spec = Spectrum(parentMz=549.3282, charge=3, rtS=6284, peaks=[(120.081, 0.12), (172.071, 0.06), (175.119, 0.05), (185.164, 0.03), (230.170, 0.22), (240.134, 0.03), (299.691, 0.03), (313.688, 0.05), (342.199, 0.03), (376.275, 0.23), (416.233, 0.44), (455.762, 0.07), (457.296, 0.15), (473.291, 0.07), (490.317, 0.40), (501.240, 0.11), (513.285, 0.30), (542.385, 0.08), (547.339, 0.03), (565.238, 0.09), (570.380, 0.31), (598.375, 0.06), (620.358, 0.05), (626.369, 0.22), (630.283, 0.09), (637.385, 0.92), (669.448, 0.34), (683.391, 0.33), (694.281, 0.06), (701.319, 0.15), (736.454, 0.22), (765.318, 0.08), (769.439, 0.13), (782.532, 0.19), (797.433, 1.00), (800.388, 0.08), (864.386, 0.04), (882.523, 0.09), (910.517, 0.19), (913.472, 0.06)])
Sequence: (tmt)-ADPLGNLVFNK(tmt) (confident, 99%)
Modifications: a TMT 6/10/11-plex tag on the N-terminus and a TMT 6/10/11-plex tag on K11; Elemental formula: C70[13C]8H126N16[15N]2O20; Precursor mass error: +1.4 ppm; Explained intensity: 70%; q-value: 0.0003; Precursor neutral mass: 1644.963 Da; Order not fixed by the main ion series: A1-D2
Ions assigned: 120.081: imm. F; 172.071: internal GN; 230.170: whole tag; 376.275: y(1); 416.233: b(2); 473.291: y(2)-NH3; 490.317: y(2); 513.285: b(3); 598.375: a(4); 620.358: y(3)-NH3; 626.369: b(4); 637.385: y(3); 683.391: b(5); 736.454: y(4); 769.439: a(6); 797.433: b(6); 882.523: a(7); 910.517: b(7)
Another precursor seems to contribute: (tmt)-LNIVIVAEGAM(ox)DR/3 at m/z 549.31, with 175.119: y(1); 457.296: b(2); 565.238: y(5); 570.380: b(3); 669.448: b(4); 694.281: y(6); 765.318: y(7); 782.532: b(5); 864.386: y(8)

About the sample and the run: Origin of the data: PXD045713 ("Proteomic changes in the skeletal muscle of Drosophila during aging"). The material is from Drosophila melanogaster. Sample details: run type: fraction series; strain: w1118; material: thorax (skeletal muscle), male; mixed conditions: age 1 week and 8 weeks; fraction: 3. The sample was digested using trypsin. Data were collected with HCD fragmentation on Orbitrap Fusion.